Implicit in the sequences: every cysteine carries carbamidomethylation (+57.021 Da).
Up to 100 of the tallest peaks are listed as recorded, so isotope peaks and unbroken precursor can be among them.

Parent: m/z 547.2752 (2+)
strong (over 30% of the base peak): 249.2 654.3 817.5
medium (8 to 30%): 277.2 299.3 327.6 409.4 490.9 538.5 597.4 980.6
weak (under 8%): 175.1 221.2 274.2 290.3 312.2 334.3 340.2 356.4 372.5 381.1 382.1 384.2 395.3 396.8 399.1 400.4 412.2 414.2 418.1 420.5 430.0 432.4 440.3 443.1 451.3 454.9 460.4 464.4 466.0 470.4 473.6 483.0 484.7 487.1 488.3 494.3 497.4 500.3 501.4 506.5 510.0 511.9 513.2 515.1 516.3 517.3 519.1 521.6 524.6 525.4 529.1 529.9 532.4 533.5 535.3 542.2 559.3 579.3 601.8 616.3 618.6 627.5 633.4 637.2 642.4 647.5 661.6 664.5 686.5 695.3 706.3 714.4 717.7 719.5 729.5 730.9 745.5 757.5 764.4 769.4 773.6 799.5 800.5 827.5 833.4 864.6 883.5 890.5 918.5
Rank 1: LYYGPTSHR, very strong
Mods: none
Theoretical neutral mass: 1092.5352 Da
Precursor mass error: +0.6 ppm
Matched intensity: 69%
Cleavages seen: 8 of 8
Precursor neutral mass: 1092.536 Da
Peaks accounted for:
y1	175.1
y2	312.2
y3	399.1
y4	500.3
y5	597.4
y5 2+	299.3
y6	654.3
y6 2+	327.6
y7	817.5
y7 2+	409.4
y8	980.6
y8 2+	490.9
b2	277.2
b3	440.3
y7-NH3	800.5
a2	249.2
precursor-H2O 2+	538.5
y4 iso1	501.4

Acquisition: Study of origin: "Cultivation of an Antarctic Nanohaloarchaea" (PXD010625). Enzymatic digestion was performed using trypsin. Spectra were acquired on Orbitrap Fusion Lumos. The fragment scans are low resolution (about ±0.5 m/z).